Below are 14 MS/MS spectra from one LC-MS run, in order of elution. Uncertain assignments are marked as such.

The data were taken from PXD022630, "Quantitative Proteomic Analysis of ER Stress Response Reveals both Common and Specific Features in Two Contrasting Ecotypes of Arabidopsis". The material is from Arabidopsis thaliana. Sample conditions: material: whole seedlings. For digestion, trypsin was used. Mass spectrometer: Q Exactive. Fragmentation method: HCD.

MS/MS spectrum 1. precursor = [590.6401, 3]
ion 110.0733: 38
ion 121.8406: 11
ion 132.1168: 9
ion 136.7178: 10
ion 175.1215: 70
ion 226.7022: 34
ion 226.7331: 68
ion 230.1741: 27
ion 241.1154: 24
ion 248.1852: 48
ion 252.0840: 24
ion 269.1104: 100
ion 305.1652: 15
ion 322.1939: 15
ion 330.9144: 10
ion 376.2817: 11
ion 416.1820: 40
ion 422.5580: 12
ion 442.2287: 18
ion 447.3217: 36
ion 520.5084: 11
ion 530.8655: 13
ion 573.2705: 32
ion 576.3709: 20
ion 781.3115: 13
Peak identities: nothing assigned
Suggested sequence: unknown

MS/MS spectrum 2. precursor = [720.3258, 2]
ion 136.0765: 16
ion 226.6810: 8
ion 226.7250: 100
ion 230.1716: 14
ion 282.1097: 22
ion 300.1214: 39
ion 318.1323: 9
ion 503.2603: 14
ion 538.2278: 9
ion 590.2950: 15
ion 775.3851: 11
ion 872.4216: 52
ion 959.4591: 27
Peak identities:
ion	m/z
y5	503.2603
y6 +S	590.2950
y8 +GQ	775.3851
y9 +P	872.4216
y10 +S	959.4591
b3 +(+42.01)-SST	318.1323
b3-H2O	300.1214
imm Y	136.0765
Suggested sequence: (+42.01)-SSTYSPGQSPGSSR
Estimated probability: 90%

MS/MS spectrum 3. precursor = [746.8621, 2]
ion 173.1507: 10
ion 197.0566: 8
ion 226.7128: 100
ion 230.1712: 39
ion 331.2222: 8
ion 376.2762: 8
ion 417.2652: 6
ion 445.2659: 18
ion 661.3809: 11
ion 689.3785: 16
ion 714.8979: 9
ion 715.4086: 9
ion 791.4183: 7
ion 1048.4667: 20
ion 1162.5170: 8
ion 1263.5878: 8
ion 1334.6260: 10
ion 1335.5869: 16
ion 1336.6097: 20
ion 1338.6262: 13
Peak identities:
ion	m/z
y9	1048.4667
y10 +N	1162.5170
b1 +(+229.16)-T	331.2222
b2 +N	445.2659
b4 +PF	689.3785
a2	417.2652
whole tag	230.1712
Suggested sequence: (+229.16)-TNPFGPNC(+57.02)NSR
Estimated probability: 80%

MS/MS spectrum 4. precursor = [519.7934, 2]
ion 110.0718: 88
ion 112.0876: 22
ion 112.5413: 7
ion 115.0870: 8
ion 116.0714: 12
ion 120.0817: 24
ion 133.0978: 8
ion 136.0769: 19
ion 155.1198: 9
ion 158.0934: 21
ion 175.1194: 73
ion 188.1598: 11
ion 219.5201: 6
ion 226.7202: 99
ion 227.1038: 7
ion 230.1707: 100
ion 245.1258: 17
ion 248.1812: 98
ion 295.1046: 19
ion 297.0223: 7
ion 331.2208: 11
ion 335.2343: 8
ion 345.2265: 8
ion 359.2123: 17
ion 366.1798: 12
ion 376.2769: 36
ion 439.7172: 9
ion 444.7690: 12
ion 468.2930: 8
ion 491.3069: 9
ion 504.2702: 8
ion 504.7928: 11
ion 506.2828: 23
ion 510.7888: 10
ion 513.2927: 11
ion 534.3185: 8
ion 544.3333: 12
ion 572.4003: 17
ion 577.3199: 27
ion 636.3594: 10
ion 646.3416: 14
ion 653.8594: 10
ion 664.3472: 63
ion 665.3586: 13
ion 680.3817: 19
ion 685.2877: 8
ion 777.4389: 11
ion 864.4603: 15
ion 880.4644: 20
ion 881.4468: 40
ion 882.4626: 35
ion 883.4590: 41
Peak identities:
ion	m/z
y1 +R	175.1194
y6	680.3817
b1 +(+229.16)-E	359.2123
b2 +F	506.2828
b3 +A	577.3199
b4 +S	664.3472
b5 +L	777.4389
b6 +S	864.4603
y1-NH3	158.0934
y2-NH3	245.1258
b4-H2O	646.3416
a1	331.2208
a4	636.3594
prec-H2O^2	510.7888
imm R-NH3	112.0876
imm F	120.0817
whole tag	230.1707
b4 iso1	665.3586
Suggested sequence: (+229.16)-EFASLSR
Estimated probability: 90%

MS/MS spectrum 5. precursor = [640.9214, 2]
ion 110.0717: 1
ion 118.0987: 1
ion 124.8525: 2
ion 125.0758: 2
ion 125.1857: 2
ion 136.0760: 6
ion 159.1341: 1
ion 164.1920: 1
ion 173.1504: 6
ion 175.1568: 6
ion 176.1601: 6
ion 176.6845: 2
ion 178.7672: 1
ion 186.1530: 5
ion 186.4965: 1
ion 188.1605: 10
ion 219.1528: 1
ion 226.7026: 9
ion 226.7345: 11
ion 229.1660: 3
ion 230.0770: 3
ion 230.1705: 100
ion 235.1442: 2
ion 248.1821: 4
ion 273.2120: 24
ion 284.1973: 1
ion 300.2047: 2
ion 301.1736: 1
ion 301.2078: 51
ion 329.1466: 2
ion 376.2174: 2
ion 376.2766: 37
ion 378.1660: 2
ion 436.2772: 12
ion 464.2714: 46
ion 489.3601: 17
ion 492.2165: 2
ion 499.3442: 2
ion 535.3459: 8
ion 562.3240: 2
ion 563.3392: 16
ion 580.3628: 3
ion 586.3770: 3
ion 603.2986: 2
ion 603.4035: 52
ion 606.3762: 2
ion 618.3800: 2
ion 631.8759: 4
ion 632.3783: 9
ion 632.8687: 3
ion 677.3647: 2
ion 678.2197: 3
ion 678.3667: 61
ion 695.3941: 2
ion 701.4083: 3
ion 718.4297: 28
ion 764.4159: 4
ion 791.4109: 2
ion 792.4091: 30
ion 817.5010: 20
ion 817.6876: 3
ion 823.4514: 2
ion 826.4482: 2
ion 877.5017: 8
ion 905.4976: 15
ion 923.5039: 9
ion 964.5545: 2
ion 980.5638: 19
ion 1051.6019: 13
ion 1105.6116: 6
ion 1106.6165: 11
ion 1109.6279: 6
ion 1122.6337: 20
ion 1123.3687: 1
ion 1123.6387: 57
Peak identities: nothing assigned
Suggested sequence: no reliable match
Part of the spectrum fits: (+229.16)-AYVDNLK(+229.16), 2+, precursor 640.89. Ions: y1 376.2766, b2 464.2714, y2 489.3601, b3 563.3392, y3 603.4035, b4 678.3667, y4 718.4297, b5 792.4091, y5 817.5010, b6 905.4976, y6 980.5638

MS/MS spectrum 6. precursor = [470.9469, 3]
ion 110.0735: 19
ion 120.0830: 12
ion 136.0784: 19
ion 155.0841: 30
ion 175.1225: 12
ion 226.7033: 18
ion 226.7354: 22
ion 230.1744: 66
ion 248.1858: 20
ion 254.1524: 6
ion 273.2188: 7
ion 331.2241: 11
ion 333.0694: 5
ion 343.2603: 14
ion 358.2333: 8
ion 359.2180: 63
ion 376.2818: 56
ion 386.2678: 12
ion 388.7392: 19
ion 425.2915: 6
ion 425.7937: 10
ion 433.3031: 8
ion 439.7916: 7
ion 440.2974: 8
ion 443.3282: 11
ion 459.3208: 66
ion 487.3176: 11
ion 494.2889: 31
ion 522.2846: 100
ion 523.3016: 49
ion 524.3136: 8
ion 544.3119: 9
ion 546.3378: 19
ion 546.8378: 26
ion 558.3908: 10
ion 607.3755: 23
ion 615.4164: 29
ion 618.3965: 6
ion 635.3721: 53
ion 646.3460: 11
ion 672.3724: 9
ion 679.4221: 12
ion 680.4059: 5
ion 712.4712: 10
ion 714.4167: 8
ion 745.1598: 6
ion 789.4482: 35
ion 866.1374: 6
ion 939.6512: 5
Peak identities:
ion	m/z
y1 +K(+229.16)	376.2818
y4 +GVM(+15.99)	679.4221
y5^2 +P	388.7392
b1 +(+229.16)-E	359.2180
b2 +Y	522.2846
b3 +I	635.3721
b5 +PG	789.4482
y2-CH4SO	459.3208
y3-CH4SO	558.3908
y4-CH4SO	615.4164
y5-CH4SO	712.4712
b4-H2O	714.4167
a1	331.2241
a2	494.2889
a3	607.3755
internal PG	155.0841
internal PGV	254.1524
imm Y	136.0784
whole tag	230.1744
Suggested sequence: (+229.16)-EYIPGVM(+15.99)K(+229.16)
Estimated probability: 95%

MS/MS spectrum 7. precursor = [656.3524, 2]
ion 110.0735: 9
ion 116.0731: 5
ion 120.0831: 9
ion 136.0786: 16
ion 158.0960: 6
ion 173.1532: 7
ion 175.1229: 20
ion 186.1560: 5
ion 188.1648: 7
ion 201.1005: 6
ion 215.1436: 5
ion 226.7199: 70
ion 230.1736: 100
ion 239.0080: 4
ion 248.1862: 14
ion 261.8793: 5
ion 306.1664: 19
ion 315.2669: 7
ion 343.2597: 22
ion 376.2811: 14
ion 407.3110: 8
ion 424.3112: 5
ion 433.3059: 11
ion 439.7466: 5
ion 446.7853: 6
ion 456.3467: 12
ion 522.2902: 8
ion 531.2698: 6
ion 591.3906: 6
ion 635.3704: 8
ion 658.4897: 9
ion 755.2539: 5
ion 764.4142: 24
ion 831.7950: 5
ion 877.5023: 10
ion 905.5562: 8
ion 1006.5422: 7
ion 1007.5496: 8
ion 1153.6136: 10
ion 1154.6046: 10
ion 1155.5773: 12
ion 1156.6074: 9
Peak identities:
ion	m/z
y1 +R	175.1229
y2 +M	306.1664
b2 +(+229.16)-EY	522.2902
b3 +L	635.3704
b4 +E	764.4142
b5 +L	877.5023
b6 +E	1006.5422
y1-NH3	158.0960
y4-NH3	531.2698
imm Y	136.0786
whole tag	230.1736
b6 iso1	1007.5496
Suggested sequence: (+229.16)-EYLELEMR
Estimated probability: 95%

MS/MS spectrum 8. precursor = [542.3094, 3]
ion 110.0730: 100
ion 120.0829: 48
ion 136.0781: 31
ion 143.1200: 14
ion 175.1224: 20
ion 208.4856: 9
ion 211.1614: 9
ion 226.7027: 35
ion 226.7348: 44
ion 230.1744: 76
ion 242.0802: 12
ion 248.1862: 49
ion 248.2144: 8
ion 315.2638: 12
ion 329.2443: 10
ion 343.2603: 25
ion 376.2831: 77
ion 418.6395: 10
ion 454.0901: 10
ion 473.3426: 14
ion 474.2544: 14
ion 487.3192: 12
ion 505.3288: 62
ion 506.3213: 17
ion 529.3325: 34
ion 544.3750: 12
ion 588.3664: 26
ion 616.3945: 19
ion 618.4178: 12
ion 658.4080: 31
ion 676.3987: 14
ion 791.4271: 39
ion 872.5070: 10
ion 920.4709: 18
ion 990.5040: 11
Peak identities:
ion	m/z
y1 +K(+229.16)	376.2831
y2 +E	505.3288
y3 +I	618.4178
b1 +(+229.16)-I	343.2603
b3 +GE	529.3325
b4 +F	676.3987
b5 +D	791.4271
b6 +E	920.4709
y2-H2O	487.3192
a1	315.2638
imm F	120.0829
whole tag	230.1744
Suggested sequence: (+229.16)-IGEFDESIEK(+229.16)
Estimated probability: 98%

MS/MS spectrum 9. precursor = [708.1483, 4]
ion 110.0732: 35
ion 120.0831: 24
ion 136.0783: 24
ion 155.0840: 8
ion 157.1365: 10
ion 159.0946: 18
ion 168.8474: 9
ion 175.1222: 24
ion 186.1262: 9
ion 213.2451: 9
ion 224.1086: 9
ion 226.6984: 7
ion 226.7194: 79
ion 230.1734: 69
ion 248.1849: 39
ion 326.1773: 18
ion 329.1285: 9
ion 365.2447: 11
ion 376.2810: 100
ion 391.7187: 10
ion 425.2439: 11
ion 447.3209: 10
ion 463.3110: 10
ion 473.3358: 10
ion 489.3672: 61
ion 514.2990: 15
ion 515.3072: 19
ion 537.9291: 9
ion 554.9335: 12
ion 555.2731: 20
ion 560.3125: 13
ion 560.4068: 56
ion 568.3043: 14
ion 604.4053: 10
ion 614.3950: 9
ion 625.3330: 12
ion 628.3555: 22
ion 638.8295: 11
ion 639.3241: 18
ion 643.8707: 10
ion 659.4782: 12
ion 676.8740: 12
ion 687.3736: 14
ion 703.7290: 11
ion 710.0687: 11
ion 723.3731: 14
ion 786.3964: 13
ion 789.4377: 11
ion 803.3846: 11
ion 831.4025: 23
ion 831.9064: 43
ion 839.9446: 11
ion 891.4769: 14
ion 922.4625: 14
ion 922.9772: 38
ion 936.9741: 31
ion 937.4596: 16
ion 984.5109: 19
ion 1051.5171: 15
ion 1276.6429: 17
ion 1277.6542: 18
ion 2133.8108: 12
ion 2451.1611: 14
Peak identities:
ion	m/z
y1 +K(+229.16)	376.2810
y2 +I	489.3672
y3 +A	560.4068
y4 +V	659.4782
b2 +(+229.16)-FH	514.2990
b3 +N	628.3555
b5^2 +PG	391.7187
b9	1276.6429
b9^2	638.8295
b13^2	831.4025
b16-NH3^2	984.5109
internal PAC(+57.02)	329.1285
imm H	110.0732
imm F	120.0831
whole tag	230.1734
b13^2 iso1	831.9064
b9 iso1	1277.6542
Suggested sequence: (+229.16)-FHNPGVEEHPAC(+57.02)GPLIDAVAIK(+229.16)
Estimated probability: 90%

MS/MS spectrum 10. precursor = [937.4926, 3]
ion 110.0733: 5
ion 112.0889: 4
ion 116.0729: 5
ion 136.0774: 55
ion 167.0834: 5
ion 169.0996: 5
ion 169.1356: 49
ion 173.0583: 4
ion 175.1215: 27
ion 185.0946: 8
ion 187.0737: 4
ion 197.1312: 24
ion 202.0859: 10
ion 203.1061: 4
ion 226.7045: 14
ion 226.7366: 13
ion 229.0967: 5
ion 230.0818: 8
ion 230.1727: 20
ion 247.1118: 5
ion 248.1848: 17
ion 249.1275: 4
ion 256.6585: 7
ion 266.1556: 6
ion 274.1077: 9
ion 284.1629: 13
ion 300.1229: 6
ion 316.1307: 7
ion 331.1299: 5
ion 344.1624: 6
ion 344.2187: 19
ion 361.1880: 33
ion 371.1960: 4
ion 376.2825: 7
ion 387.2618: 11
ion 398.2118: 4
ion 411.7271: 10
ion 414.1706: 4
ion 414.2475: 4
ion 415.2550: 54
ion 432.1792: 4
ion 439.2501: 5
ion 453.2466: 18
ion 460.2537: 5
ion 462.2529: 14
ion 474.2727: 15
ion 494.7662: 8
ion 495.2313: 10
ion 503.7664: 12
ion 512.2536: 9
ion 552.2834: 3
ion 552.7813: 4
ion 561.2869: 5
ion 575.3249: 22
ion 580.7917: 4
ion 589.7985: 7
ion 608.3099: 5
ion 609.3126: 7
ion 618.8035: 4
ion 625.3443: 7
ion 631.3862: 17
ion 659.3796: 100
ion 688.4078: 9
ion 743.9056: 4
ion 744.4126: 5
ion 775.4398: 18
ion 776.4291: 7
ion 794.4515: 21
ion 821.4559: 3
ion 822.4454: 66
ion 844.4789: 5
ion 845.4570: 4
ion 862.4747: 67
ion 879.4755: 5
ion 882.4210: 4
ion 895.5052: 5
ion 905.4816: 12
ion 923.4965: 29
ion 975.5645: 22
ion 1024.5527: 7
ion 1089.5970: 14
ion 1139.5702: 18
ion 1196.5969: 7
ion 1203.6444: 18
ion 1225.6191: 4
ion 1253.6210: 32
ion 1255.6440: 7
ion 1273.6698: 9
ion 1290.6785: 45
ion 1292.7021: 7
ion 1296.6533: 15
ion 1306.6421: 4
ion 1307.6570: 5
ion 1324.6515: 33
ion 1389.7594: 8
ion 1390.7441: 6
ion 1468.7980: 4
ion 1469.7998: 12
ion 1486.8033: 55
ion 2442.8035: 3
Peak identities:
ion	m/z
y1 +R	175.1215
y5	905.4816
y5^2	453.2466
y7 +SP	1089.5970
y9 +GG	1203.6444
y12 +LVA	1486.8033
y12^2	743.9056
y13^2 +T	794.4515
y15^2 +SD	895.5052
b5	776.4291
b11	1324.6515
b20^2	1196.5969
y12-H2O	1468.7980
y12-NH3	1469.7998
b11-H2O	1306.6421
a11	1296.6533
imm R-NH3	112.0889
whole tag	230.1727
y12^2 iso1	744.4126
b11-H2O iso1	1307.6570
Suggested sequence: (+229.16)-SLC(+57.02)VSASSSDTLVAGGSPK(+229.16)EDER
Estimated probability: 55%

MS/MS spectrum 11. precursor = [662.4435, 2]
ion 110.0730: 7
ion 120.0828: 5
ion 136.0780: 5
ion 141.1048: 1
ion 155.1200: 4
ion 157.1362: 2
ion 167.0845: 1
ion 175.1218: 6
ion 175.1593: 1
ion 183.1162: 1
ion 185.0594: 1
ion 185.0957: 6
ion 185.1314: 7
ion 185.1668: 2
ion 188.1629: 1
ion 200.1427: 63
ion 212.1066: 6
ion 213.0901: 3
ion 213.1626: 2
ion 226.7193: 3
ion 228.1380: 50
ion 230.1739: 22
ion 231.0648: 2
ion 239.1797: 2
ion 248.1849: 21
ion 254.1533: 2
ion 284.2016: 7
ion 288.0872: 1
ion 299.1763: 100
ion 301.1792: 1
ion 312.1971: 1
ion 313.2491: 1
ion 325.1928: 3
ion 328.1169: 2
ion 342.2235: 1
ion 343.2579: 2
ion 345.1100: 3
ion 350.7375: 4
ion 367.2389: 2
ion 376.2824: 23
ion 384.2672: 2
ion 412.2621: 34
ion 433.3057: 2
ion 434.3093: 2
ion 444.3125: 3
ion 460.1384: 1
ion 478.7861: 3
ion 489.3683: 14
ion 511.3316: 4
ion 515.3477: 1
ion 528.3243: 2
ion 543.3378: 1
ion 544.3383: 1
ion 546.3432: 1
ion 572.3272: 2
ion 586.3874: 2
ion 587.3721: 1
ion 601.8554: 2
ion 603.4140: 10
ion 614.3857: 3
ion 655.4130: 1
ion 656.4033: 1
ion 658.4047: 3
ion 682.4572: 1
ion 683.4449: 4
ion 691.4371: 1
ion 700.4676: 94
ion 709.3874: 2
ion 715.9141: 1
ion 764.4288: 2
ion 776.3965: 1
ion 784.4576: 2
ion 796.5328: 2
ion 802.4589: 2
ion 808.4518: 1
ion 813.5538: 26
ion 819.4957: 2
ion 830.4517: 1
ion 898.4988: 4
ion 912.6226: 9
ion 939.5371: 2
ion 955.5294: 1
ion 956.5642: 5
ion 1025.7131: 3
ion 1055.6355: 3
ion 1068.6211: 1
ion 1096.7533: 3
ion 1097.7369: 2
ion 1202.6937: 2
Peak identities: nothing assigned
Suggested sequence: unassigned

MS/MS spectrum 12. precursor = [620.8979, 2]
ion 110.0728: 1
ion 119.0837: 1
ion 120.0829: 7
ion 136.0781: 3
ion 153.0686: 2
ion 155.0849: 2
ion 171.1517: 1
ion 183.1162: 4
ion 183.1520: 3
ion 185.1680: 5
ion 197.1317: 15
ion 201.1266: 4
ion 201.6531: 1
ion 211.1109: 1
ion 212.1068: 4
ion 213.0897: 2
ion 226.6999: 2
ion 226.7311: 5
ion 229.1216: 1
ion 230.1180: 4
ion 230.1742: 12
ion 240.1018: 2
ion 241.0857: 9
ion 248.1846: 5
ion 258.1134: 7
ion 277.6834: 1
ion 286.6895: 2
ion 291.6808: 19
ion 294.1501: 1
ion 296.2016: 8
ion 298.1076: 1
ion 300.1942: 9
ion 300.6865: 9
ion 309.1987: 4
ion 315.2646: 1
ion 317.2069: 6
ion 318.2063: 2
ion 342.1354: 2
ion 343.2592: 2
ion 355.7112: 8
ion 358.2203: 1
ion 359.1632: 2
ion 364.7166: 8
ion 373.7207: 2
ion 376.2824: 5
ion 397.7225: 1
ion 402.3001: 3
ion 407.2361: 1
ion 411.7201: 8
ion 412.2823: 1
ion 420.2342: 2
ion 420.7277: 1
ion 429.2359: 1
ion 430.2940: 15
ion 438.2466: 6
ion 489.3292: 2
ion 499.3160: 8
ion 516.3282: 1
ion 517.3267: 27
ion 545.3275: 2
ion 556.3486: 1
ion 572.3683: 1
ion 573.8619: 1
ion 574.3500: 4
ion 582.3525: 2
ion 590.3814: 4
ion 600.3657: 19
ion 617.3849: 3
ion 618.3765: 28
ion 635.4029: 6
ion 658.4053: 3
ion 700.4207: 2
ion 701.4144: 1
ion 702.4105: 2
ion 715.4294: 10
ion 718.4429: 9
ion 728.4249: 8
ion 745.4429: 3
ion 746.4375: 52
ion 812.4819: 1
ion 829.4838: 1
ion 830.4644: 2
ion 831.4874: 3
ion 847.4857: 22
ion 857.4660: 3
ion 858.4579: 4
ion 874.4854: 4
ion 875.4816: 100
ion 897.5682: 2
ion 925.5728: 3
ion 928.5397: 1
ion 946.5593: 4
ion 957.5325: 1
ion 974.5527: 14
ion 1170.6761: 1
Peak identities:
ion	m/z
b1 +(+229.16)-S	317.2069
b3 +EV	545.3275
b4 +L	658.4053
b5 +G	715.4294
b6 +P	812.4819
b7 +I	925.5728
a3	517.3267
a7	897.5682
whole tag	230.1742
b1 iso1	318.2063
Suggested sequence: (+229.16)-SEVLGPIVVV
Estimated probability: 85%
Close rivals: (+229.16)-SISTFVK(+229.16) via the M+1 peak 10%

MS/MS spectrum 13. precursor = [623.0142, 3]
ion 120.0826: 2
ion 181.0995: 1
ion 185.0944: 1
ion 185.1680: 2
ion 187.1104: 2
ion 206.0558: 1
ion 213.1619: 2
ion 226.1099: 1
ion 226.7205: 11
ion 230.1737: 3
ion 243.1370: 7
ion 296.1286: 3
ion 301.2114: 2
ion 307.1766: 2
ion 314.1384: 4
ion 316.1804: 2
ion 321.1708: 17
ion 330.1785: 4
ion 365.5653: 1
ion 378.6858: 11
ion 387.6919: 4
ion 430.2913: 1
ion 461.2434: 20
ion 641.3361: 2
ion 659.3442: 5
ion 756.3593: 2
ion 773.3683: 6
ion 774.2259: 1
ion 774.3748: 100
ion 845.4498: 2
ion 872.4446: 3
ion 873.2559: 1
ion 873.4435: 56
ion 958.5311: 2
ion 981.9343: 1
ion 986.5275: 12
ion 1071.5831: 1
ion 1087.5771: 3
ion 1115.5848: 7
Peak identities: nothing assigned
Suggested sequence: unidentified

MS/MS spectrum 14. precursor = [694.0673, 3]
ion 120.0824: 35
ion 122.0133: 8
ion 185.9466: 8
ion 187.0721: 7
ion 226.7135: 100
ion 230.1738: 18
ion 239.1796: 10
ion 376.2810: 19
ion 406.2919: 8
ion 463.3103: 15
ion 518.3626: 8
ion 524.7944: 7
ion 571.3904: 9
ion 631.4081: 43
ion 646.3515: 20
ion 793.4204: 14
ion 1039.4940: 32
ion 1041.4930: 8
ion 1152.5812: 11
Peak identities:
ion	m/z
y1 +K(+229.16)	376.2810
y2 +S	463.3103
y4 +PA	631.4081
b4	646.3515
b5 +F	793.4204
b7 +MD	1039.4940
b8 +L	1152.5812
imm F	120.0824
whole tag	230.1738
Suggested sequence: (+229.16)-DMVAFMDLLLAPASK(+229.16)
Estimated probability: 99%